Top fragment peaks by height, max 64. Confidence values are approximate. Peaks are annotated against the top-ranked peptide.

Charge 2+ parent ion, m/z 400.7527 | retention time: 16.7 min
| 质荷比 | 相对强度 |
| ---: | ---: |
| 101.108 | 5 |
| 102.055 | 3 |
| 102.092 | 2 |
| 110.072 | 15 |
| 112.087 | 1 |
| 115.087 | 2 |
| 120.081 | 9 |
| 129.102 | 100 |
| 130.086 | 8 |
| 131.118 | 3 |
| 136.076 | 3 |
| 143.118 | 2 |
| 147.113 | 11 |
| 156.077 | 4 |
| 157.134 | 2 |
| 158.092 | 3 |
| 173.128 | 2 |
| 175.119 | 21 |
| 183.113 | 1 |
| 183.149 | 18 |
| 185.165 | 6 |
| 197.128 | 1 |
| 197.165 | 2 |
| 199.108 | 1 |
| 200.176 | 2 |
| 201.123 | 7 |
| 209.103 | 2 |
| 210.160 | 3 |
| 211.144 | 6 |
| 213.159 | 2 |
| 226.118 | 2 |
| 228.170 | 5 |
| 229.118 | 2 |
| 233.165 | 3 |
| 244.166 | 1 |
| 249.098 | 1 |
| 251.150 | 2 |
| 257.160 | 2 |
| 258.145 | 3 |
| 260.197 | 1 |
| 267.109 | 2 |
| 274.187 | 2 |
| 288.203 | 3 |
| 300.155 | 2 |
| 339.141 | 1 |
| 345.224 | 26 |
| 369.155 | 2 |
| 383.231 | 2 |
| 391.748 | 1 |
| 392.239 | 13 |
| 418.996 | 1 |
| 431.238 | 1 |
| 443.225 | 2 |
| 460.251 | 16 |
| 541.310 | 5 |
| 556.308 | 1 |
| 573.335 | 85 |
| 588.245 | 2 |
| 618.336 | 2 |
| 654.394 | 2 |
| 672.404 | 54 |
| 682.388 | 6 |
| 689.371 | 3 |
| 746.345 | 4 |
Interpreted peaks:
573.34: y5
672.40: y6
345.22: y3
175.12: y1
460.25: y4
392.24: precursor-NH3 2+
201.12: LD-CO internal
211.14: b2-NH3
185.17: VL-CO internal
101.11: a1
228.17: b2
158.09: y1-NH3
210.16: b2-H2O
443.23: y4-NH3
300.16: LDA internal
257.16: y2-NH3
200.18: a2
213.16: VL internal
274.19: y2
654.39: y6-H2O
229.12: LD internal
556.31: y5-NH3
391.75: precursor-H2O 2+
112.09: Imm-R-NH3
Proposed peptide: KVLDAVR
Posterior probability: 99%
Chemical formula: C35H65N11O10
Calculated mass: 799.4916 Da
Mass error: -0.9 ppm
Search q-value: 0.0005
Neutral mass: 799.491 Da

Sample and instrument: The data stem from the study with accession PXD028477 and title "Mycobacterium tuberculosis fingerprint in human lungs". Organisms in this study: Homo sapiens and Mycobacterium tuberculosis H37Rv. Experimental condition: material: exhaled breath condensate; extract: total protein, trypsin digest. Protease used: trypsin. Note that the instrument was Q Exactive HF-X.